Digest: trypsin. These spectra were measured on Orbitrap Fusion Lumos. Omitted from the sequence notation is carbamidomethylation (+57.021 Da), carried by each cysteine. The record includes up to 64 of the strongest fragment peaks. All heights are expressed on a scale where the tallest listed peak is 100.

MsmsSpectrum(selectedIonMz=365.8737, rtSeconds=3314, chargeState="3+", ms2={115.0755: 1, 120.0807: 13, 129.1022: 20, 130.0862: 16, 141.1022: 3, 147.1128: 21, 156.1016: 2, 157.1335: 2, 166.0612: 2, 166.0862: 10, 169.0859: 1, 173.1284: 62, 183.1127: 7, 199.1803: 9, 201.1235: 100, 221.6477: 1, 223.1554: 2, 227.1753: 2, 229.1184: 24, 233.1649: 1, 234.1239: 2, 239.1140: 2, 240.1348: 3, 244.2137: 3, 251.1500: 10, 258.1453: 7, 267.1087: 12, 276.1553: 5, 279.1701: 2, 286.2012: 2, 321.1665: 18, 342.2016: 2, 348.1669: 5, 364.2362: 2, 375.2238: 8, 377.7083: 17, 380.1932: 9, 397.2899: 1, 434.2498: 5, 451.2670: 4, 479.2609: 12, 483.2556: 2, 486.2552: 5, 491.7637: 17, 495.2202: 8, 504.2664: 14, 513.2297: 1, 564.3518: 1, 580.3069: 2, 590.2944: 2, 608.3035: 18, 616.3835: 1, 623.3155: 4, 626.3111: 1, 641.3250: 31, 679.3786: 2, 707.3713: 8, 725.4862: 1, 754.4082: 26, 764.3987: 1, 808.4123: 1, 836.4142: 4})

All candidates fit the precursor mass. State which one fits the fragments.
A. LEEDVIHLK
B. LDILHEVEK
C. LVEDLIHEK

The peptide is LDILHEVEK (B). Tally of matched b and y ions: 3 for A, 12 for B and 6 for C.

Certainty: 0.99
Ion assignments: 129.1022 (y_1-H2O), 130.0862 (y_1-NH3), 147.1128 (y_1), 199.1803 (internal IL-CO), 201.1235 (a_2), 223.1554 (internal LH-CO), 227.1753 (internal IL), 229.1184 (b_2), 239.1140 (internal HE-CO), 251.1500 (internal LH), 258.1453 (y_2-H2O), 267.1087 (internal HE), 276.1553 (y_2), 321.1665 (y_5++), 342.2016 (b_3), 364.2362 (internal ILH), 375.2238 (y_3), 377.7083 (y_6++), 380.1932 (internal LHE), 434.2498 (y_7++), 479.2609 (internal DILH), 483.2556 (y_8-NH3++), 486.2552 (y_4-H2O), 491.7637 (y_8++), 495.2202 (internal HEVE), 504.2664 (y_4), 623.3155 (y_5-H2O), 641.3250 (y_5), 754.4082 (y_6)